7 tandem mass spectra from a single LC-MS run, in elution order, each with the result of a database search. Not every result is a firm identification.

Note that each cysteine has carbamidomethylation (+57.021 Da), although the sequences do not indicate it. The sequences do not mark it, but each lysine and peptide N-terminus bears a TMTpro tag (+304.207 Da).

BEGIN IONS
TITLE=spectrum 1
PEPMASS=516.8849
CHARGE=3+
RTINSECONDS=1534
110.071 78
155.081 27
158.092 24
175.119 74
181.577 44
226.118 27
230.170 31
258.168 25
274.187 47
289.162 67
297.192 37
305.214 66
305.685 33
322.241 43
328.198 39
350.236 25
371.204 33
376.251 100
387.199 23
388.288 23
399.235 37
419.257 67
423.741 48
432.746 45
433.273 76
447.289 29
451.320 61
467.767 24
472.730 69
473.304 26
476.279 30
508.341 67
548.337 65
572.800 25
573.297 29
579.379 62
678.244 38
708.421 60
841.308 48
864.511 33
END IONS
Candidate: APHYNS[Phospho]CCR
Estimated confidence: 0.99
Other contenders: -
Mods: phosphorylation on S6
Molecular formula: C54[13C]7H95N18[15N]2O21PS2
Calculated mass: 1547.6335 Da
Identified fragments: imm H at 110.071, y1-NH3 at 158.092, y1 at 175.119, intact tag at 305.214, b3²⁺ at 305.685, b1 at 376.251, b2 at 473.304, y5-H3PO4 at 678.244, y6-H3PO4 at 841.308

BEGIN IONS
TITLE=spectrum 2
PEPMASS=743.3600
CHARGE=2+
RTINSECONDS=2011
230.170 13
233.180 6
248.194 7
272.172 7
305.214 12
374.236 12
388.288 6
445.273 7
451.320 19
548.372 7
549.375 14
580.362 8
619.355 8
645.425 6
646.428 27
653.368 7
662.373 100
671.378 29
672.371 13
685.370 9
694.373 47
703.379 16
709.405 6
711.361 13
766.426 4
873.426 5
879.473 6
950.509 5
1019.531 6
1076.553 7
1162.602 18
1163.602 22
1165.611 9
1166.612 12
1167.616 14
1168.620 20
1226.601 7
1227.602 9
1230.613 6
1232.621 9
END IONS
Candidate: S[Phospho]ASM[Oxidation]EEK
Estimated confidence: 0.95
Other contenders: -
Mods: phosphorylation on S1 and oxidation on M4
Molecular formula: C46[13C]14H103N10[15N]4O24PS
Calculated mass: 1484.7079 Da
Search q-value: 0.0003
Identified fragments: intact tag at 305.214, b2-H3PO4 at 445.273, y1 at 451.320, y2 at 580.362, parent-H3PO4²⁺ at 694.373, y3 at 709.405, parent-CH4SO²⁺ at 711.361, y5-CH4SO at 879.473, y6-CH4SO at 950.509

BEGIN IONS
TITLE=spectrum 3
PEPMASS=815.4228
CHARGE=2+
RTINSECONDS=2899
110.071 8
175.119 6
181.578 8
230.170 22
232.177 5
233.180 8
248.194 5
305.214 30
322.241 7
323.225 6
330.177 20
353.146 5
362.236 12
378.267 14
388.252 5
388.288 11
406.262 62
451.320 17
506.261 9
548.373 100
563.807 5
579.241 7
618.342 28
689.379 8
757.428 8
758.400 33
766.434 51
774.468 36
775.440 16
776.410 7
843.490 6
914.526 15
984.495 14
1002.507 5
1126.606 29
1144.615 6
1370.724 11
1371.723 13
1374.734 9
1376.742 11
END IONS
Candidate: TPDAS[Phospho]PEPK
Estimated confidence: 0.99
Other contenders: -
Mods: phosphorylation on S5
Molecular formula: C56[13C]14H115N12[15N]4O25P
Calculated mass: 1628.8308 Da
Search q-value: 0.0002
Identified fragments: intact tag at 305.214, a1 at 378.267, b1 at 406.262, y1 at 451.320, y2 at 548.373, y8-H3PO4²⁺ at 563.807, b3 at 618.342, b4 at 689.379, b5-H3PO4 at 758.400, parent-H3PO4²⁺ at 766.434, y4 at 774.468, y5-H3PO4 at 843.490, y6-H3PO4 at 914.526, b7-H3PO4 at 984.495, y8-H3PO4 at 1126.606

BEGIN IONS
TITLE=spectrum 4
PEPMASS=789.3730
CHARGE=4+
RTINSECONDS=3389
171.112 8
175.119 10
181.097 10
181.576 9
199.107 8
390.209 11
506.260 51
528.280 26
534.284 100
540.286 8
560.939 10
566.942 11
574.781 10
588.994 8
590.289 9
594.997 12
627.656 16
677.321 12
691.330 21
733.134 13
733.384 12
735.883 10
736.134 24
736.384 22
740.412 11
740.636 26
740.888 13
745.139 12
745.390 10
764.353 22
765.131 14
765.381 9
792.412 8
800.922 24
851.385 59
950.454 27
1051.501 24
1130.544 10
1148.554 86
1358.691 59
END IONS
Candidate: LREQGTESRS[Phospho]ST[Phospho]PLPTVSSSAENTR
Estimated confidence: 0.15
Other contenders: LREQGTES[Phospho]RSST[Phospho]PLPTVSSSAENTR (0.15); LREQGTESRSS[Phospho]T[Phospho]PLPTVSSSAENTR (0.15); LREQGT[Phospho]ESRSST[Phospho]PLPTVSSSAENTR (0.10)
The doubt is over which residue is modified.
Identified fragments, taking the likeliest candidate: internal-PT-CO at 171.112, y1 at 175.119, internal-PT-H2O at 181.097, internal-PT at 199.107, y3 at 390.209, y11²⁺ at 574.781, y5 at 590.289, y6 at 677.321, y7 at 764.353, y8 at 851.385, y9 at 950.454, y10 at 1051.501, y11-H2O at 1130.544, y11 at 1148.554, y13 at 1358.691

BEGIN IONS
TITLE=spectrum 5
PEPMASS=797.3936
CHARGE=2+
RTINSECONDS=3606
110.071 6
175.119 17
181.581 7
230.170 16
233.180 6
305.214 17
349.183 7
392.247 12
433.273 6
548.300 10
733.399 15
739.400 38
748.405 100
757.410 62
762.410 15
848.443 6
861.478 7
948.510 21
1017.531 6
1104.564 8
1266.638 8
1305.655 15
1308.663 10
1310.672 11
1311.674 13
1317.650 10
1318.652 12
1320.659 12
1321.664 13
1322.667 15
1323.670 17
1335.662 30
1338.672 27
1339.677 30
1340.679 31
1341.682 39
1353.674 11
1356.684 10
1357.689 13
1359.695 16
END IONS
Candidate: SSS[Phospho]SVGGLSVSSR
Estimated confidence: 0.85
Other contenders: SS[Phospho]SSVGGLSVSSR (0.15)
The doubt is over which residue is modified.
Mods: phosphorylation on S3
Molecular formula: C55[13C]7H110N17[15N]2O27P
Calculated mass: 1592.7732 Da
Identified fragments, taking the likeliest candidate: y1 at 175.119, intact tag at 305.214, y3 at 349.183, b1 at 392.247, b3-H3PO4 at 548.300, parent-H3PO4²⁺ at 748.405, y8 at 762.410, b7-H3PO4 at 848.443, y9 at 861.478, y10 at 948.510, y11-H3PO4 at 1017.531, y12-H3PO4 at 1104.564

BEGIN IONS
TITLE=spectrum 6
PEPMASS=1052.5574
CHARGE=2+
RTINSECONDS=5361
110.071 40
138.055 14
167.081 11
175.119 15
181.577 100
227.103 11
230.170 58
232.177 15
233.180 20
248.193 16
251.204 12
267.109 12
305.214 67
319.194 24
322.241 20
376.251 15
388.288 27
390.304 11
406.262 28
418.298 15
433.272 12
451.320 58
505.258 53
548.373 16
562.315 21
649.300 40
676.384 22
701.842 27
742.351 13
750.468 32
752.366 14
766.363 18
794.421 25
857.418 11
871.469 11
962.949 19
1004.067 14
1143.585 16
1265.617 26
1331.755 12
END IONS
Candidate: LEEPET[Phospho]GTIPTTK
Estimated confidence: 0.60
Other contenders: LEEPETGT[Phospho]IPTTK (0.25)
The doubt is over which residue is modified.
Identified fragments, taking the likeliest candidate: intact tag at 305.214, a1 at 390.304, b1 at 418.298, y1 at 451.320, b3 at 676.384, y4 at 750.468, b8-H3PO4 at 1143.585

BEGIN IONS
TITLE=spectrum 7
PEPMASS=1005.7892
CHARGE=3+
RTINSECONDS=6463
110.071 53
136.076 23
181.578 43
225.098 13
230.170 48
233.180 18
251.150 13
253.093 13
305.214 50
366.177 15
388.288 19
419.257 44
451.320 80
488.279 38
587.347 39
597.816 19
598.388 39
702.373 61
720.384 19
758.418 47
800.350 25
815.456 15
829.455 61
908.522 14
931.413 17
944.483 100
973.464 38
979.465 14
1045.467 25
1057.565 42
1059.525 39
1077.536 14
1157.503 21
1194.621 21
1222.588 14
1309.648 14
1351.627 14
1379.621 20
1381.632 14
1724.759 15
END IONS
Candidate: NS[Phospho]VDLEDYEEQDHLDACFK
Estimated confidence: 0.99
Other contenders: -
Mods: phosphorylation on S2
Molecular formula: C114[13C]14H194N27[15N]4O48PS
Calculated mass: 3014.3502 Da
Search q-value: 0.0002
Identified fragments: imm H at 110.071, imm Y at 136.076, internal-DH-CO at 225.098, internal-HL at 251.150, internal-DH at 253.093, intact tag at 305.214, internal-DHL at 366.177, b1 at 419.257, y1 at 451.320, b2-H3PO4 at 488.279, b3-H3PO4 at 587.347, y7²⁺ at 597.816, y2 at 598.388, b4-H3PO4 at 702.373, y3 at 758.418, b4 at 800.350, b5-H3PO4 at 815.456, y4 at 829.455, y5 at 944.483, y6 at 1057.565, b7-H3PO4 at 1059.525, b7 at 1157.503, y7 at 1194.621, b8-H3PO4 at 1222.588, y8 at 1309.648, b9-H3PO4 at 1351.627

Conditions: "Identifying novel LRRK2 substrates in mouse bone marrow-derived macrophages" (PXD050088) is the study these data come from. The specimen is from Mus musculus. Sample details: material: bone marrow-derived macrophages. The proteins had been digested by trypsin. Instrument: Orbitrap Eclipse (fragmentation by HCD).